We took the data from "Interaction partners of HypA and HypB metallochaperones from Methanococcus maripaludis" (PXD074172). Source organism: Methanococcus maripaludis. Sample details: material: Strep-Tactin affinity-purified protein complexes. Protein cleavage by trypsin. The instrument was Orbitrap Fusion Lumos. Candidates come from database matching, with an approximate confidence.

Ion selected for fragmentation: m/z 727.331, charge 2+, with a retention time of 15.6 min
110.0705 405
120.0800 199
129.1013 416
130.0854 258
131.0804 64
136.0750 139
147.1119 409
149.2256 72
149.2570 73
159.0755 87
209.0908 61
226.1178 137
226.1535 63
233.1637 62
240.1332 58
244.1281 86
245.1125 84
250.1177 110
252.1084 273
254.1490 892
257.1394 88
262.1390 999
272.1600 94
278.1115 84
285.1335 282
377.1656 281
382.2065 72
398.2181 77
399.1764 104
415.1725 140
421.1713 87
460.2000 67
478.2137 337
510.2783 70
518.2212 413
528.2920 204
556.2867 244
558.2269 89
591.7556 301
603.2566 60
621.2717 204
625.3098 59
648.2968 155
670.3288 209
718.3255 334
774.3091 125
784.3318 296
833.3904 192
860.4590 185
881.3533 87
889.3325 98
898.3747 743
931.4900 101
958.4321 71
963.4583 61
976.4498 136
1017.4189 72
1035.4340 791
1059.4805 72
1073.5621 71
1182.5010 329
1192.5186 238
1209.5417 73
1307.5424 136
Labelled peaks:
y1 147.11
y2 262.14
y3 377.17
y4 478.21
y5 621.27
y6 784.33
y7 898.37
y8 1035.43
y8++ 518.22
y9 1182.50
y9++ 591.76
y10++ 648.30
b2 159.08
b3 272.16
b5 556.29
b6 670.33
b7 833.39
b8 976.45
b10 1192.52
b11 1307.54
y1-H2O 129.10
y1-NH3 130.09
y2-H2O 244.13
y2-NH3 245.11
y4-H2O 460.20
y5-H2O 603.26
y7-NH3 881.35
y8-H2O 1017.42
b3-H2O 254.15
b8-H2O 958.43
b9-H2O 1059.48
a2 131.08
a5 528.29
prec-H2O++ 718.33
internal-NY-CO 250.12
internal-HN 252.11
internal-FH-CO 257.14
internal-NY 278.11
internal-FH 285.13
internal-LFH 398.22
internal-FHN 399.18
internal-HNY 415.17
internal-NYE[+14.0157] 421.17
internal-HNYE[+14.0157] 558.23
imm H 110.07
imm F 120.08
imm Y 136.08
Match: GTLFHNYE[+14.0157]TDDK (prob. 90%)
PTMs: methylation on E8; Share of listed intensity explained: 89%; Backbone bonds with an ion: 10 of 11; Neutral mass: 1452.647 Da